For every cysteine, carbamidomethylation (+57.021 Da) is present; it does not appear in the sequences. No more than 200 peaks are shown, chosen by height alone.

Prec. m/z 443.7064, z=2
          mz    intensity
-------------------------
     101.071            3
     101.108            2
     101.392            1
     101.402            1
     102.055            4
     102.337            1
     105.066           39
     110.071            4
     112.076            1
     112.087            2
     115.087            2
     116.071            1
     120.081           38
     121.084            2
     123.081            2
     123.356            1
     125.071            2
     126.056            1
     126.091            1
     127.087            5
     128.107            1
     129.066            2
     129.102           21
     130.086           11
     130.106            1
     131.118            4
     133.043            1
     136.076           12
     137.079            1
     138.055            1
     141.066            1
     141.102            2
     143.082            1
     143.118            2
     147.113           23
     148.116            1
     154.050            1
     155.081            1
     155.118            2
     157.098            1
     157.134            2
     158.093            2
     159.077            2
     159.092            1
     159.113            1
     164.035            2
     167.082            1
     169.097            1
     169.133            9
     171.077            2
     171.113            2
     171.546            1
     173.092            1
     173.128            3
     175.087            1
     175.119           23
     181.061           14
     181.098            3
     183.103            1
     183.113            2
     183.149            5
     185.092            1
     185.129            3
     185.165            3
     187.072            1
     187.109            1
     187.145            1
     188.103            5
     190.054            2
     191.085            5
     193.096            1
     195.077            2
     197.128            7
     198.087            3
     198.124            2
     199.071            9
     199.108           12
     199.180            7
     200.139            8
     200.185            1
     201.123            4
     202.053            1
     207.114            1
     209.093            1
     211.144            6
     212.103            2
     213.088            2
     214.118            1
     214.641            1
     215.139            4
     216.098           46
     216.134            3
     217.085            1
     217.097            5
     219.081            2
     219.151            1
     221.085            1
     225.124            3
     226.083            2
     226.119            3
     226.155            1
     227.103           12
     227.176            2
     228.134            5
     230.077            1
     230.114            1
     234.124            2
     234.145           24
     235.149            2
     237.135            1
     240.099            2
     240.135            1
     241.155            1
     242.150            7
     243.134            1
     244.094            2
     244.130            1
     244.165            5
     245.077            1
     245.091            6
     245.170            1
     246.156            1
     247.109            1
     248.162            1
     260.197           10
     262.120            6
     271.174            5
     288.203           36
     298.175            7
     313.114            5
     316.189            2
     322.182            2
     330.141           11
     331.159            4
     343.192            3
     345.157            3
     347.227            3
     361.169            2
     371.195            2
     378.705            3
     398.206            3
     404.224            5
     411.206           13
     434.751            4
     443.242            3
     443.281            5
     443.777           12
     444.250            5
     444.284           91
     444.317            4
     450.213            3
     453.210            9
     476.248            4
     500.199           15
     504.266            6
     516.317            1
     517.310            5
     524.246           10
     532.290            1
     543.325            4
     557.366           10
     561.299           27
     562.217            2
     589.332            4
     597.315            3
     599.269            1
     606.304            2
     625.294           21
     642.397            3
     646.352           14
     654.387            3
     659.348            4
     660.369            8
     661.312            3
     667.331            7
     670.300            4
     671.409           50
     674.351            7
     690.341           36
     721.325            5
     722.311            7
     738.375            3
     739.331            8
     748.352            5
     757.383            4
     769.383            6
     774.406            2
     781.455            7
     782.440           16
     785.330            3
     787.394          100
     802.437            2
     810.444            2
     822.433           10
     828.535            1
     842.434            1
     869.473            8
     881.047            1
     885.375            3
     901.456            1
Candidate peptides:
- FNTAYDR | fairly high, 95%
PTMs: none | Theoretical neutral mass: 885.3981 Da | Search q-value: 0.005 | Measured neutral mass: 885.398 Da | Residues the ladder does not order: Y5-D6
Explained peaks: 112.087 (R-NH3 immonium) | 120.081 (F immonium) | 121.084 (F immonium iso1) | 136.076 (Y immonium) | 137.079 (Y immonium iso1) | 158.093 (y1-NH3) | 175.119 (y1) | 234.124 (a2) | 245.091 (b2-NH3) | 262.120 (b2) | 345.157 (b3-H2O) | 361.169 (y6-H2O++) | 453.210 (y3) | 524.246 (y4) | 625.294 (y5) | 721.325 (y6-H2O) | 722.311 (y6-NH3) | 739.331 (y6)

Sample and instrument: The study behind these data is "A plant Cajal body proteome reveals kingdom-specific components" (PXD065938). Taxonomy: Nicotiana benthamiana. Recorded for this sample: material: leaf nuclear fractions and isolated Cajal bodies; extract: fluorescence-activated sorted nuclei and particles, crosslink reversed; method: label-free, Orbitrap Exploris 480, top20 HCD; pooled peak list. Protein digestion was performed with trypsin. Peaks come from MaxQuant's processed lists, in which most multiply charged fragments are given as 1+.